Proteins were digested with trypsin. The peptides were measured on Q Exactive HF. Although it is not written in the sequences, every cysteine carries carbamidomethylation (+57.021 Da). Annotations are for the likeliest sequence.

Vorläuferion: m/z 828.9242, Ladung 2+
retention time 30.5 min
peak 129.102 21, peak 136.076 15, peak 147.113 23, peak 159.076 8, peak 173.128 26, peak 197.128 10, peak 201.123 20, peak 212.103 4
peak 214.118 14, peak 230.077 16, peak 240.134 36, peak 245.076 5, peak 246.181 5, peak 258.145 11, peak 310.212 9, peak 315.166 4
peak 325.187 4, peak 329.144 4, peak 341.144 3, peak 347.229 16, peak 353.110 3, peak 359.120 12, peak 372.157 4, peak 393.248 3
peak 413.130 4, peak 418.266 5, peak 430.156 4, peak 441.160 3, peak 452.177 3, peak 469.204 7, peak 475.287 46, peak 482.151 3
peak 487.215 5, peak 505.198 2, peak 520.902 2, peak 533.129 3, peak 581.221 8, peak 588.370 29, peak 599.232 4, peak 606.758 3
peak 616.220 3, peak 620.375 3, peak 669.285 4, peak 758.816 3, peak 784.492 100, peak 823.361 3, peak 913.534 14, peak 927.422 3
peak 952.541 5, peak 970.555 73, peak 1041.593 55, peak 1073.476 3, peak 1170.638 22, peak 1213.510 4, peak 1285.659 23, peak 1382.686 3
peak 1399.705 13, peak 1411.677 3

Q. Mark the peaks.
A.
147.113: y1
246.181: y2
347.229: y3
418.266: y4
475.287: y5
588.370: y6
784.492: y8
913.534: y9
970.555: y10
1041.593: y11
1170.638: y12
1285.659: y13
1399.705: y14
159.076: b2
258.145: b3
487.215: b5
1411.677: b15
129.102: y1-H2O
952.541: y10-H2O
1382.686: y14-NH3
240.134: b3-H2O
469.204: b5-H2O
599.232: b6-NH3
669.285: b7-H2O
173.128: internal TV-CO
197.128: internal PV
201.123: internal TV
214.118: internal VN
230.077: internal ND
245.076: internal DE
310.212: internal PVI
315.166: internal TVN
329.144: internal VND
359.120: internal NDE
430.156: internal NDEA

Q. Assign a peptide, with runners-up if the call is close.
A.
  GTVNDEAGEPVIGATVK, 99%

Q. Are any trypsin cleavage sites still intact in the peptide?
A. Count: 0.

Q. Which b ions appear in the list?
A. b2, b3, b5 and b15.

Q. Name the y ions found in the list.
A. y1, y2, y3, y4, y5, y6, y8, y9, y10, y11, y12, y13 and y14.

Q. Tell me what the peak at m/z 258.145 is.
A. mz=258.145; ion=b3; description=the first 3 residues (GTV), charge 1+